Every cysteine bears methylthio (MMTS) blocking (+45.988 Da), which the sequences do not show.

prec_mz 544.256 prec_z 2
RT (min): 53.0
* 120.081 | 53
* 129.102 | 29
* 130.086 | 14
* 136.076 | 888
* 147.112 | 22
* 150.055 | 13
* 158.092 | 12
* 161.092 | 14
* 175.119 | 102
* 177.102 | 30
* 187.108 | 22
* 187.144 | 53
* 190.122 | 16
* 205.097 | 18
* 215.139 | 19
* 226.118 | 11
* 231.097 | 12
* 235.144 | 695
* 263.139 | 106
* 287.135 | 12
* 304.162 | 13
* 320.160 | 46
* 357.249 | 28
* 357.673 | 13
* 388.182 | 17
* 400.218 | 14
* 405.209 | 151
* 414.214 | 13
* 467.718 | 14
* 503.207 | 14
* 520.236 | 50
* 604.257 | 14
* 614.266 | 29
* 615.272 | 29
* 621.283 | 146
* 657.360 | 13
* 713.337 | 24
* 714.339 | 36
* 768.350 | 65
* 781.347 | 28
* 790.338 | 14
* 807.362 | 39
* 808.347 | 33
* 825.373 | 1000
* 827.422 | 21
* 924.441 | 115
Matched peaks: 175.12 = y1 +R, 304.16 = y2 +E, 405.21 = y3 +T, 520.24 = y4 +D, 621.28 = y5 +T, 768.35 = y6 +F, 825.37 = y7 +G, 924.44 = y8 +V, 263.14 = b2 +YV, 320.16 = b3 +G, 158.09 = y1-NH3, 287.14 = y2-NH3, 388.18 = y3-NH3, 503.21 = y4-NH3, 604.26 = y5-NH3, 807.36 = y7-H2O, 808.35 = y7-NH3, 235.14 = a2, 177.10 = GF-CO internal, 205.10 = GF internal, 231.10 = TE internal, 120.08 = imm(F), 136.08 = imm(Y)
Putative IDs:
1. YVGFTDTER, very strong
Modified residues: none; Formula: C48H70N12O17; Calculated mass: 1086.4982 Da; Explained intensity: 88%; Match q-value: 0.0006; Observed mass: 1086.497 Da; Termini: one end was not made by the enzyme; Stretches of unproven order: none

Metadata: The sample was prepared from Marchantia polymorpha. Protease: trypsin. The peptide ions were fragmented by HCD; the mass spectrometer was Orbitrap Exploris 480.